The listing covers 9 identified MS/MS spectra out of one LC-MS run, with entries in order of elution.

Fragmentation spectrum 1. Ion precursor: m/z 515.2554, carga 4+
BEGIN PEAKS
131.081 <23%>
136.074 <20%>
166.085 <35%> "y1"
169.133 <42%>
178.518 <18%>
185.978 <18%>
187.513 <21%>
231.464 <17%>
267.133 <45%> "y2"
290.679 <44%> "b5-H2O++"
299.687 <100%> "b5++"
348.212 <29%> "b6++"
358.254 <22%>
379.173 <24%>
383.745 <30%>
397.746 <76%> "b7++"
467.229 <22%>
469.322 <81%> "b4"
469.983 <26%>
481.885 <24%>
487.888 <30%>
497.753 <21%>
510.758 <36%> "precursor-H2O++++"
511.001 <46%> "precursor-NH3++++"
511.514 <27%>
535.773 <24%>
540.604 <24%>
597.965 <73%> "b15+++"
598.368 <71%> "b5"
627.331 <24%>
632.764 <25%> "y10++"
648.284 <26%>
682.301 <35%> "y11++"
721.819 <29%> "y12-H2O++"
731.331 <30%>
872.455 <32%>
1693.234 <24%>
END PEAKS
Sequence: IRAKEPVDC(cam)EAQKEHTF
Conf.: 0.90
Calculated mass: 2057.0000 Da; Precursor error: -3.7 ppm; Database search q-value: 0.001; Protein match: Calsyntenin-3 (Clstn3, Q99JH7)

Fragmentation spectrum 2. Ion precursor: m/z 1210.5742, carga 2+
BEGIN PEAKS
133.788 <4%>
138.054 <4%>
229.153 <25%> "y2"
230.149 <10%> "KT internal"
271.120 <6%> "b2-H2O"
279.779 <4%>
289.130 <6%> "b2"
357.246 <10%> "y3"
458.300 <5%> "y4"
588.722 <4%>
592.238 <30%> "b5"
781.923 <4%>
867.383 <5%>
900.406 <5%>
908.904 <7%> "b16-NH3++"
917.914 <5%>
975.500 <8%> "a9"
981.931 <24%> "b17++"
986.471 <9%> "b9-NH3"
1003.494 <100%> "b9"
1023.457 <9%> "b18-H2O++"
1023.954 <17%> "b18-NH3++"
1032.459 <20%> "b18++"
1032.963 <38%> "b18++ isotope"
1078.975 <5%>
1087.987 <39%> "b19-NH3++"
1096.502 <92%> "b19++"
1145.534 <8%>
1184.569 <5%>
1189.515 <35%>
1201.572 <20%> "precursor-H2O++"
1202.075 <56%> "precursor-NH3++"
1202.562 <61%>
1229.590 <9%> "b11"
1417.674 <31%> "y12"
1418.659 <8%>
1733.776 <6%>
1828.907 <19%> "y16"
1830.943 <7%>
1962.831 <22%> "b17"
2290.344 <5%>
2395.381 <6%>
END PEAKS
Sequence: C(cam)KTSDGRVVPESQC(cam)QTETKPL
Conf.: 0.90
Calculated mass: 2419.1472 Da; Precursor error: -5.5 ppm; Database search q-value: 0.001; Protein match: ADAMTS-like protein 2 (Adamtsl2, Q7TSK7)

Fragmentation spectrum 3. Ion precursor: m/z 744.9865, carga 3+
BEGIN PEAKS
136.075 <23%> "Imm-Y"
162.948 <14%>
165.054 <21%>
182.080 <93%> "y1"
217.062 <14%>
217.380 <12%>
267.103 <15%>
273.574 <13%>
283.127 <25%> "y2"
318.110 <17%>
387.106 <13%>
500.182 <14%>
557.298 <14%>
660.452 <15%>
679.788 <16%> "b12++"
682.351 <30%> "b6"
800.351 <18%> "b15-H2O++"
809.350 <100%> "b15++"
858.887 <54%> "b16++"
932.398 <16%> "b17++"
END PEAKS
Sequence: KLSSHEPC(cam)SATC(cam)TTGVM(ox)STY
Conf.: 0.90
Calculated mass: 2231.9497 Da; Precursor error: -5.4 ppm; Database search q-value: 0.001; Protein match: ADAMTS-like protein 2 (Adamtsl2, Q7TSK7)

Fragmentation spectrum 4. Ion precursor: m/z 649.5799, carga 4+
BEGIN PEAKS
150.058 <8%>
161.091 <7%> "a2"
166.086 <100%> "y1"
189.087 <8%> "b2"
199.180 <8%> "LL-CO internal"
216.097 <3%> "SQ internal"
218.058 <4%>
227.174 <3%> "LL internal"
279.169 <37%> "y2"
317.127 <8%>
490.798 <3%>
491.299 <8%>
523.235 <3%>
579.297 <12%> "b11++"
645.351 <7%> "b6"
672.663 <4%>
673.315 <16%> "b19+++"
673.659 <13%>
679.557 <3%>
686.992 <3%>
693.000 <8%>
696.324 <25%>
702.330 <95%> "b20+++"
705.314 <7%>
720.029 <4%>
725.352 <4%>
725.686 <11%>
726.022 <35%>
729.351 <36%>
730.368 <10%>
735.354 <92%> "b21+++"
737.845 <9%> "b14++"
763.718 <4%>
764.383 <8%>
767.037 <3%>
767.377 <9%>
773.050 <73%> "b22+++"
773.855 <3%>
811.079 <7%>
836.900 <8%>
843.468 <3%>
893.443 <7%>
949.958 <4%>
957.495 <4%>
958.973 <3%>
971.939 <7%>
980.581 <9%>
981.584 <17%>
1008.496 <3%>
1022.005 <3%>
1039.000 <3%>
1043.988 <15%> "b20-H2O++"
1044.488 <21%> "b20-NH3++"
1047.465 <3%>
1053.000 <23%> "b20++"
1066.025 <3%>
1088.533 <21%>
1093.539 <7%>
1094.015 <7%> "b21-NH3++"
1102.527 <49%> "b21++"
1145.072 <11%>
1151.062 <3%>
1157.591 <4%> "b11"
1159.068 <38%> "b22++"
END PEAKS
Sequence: STSQKISRPGDSDDSRSVNSVLLF
Conf.: 0.90
Calculated mass: 2594.2936 Da; Precursor error: -1.2 ppm; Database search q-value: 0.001; Protein match: Heterogeneous nuclear ribonucleoprotein L (Hnrnpl, Q8R081)

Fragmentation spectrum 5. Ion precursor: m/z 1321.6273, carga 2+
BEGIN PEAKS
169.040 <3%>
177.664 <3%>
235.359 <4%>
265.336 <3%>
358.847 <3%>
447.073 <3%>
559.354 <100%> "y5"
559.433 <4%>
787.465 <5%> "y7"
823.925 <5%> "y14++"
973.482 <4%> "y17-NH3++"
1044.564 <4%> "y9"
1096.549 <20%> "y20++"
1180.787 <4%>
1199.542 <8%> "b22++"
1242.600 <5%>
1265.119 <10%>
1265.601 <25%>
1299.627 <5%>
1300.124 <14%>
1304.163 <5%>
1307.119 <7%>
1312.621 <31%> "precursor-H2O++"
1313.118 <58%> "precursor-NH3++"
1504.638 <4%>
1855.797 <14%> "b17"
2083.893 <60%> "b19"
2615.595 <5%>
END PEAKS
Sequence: SFSEAASQSTESTERQELDSARLL
Conf.: 0.90
Calculated mass: 2641.2467 Da; Precursor error: -2.5 ppm; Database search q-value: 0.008; Protein match: ADAMTS-like protein 2 (Adamtsl2, Q7TSK7)

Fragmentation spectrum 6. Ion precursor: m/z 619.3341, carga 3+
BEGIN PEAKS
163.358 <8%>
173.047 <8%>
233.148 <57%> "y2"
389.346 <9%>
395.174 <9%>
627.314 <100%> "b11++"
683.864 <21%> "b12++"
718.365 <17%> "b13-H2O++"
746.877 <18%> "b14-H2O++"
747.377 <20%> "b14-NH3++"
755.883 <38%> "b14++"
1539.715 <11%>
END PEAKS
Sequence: HYERVVSPGIDLSGLTL
Conf.: 0.90
Calculated mass: 1854.9840 Da; Precursor error: -1.9 ppm; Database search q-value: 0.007; Protein match: Mothers against decapentaplegic homolog 4 (Smad4, P97471)

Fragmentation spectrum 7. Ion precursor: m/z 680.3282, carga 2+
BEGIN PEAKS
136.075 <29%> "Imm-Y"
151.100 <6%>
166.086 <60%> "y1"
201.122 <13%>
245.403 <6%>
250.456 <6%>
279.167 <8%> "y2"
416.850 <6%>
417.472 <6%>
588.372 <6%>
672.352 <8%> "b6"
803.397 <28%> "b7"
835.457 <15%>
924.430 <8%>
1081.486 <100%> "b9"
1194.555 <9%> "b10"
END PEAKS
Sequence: KITAEEMYDIF
Conf.: 0.90
Calculated mass: 1358.6428 Da; Precursor error: -0.7 ppm; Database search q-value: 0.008; Protein match: Splicing factor 3B subunit 6 (Sf3b6, P59708)

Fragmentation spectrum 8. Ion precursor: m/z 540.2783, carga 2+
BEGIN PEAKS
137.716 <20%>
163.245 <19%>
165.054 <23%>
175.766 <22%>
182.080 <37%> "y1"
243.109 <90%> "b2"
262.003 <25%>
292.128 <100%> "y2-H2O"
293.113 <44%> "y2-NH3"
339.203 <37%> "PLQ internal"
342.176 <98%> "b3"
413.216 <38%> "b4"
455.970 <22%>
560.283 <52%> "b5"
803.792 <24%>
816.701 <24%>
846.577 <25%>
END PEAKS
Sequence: NQVAFPLQY
Conf.: 0.95
Calculated mass: 1078.5447 Da; Precursor error: -2.5 ppm; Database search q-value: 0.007; Protein match: Splicing factor 3B subunit 3 (Sf3b3, Q921M3)

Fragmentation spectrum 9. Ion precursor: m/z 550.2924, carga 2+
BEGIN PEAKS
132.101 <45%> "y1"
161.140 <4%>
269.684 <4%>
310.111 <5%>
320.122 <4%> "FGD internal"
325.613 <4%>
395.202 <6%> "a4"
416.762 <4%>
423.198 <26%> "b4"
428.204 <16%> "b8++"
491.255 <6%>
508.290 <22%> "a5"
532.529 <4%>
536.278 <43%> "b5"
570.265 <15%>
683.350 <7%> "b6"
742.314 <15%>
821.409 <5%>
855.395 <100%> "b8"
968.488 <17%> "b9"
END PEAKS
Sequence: IGDHIFGDIL
Conf.: 0.95
Calculated mass: 1098.5710 Da; Precursor error: -0.6 ppm; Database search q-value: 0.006; Protein match: Cytosolic purine 5'-nucleotidase (Nt5c2, Q3V1L4)

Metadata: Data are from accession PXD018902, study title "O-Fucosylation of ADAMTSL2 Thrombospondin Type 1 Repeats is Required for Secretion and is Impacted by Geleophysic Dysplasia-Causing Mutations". The sample derives from Mus musculus. Recorded for this sample: strain: HEK293T (expression host); material: purified recombinant ADAMTSL2-Myc-6xHis protein. Enzyme used for proteolysis: chymotrypsin. Run on Q Exactive, fragmented with HCD.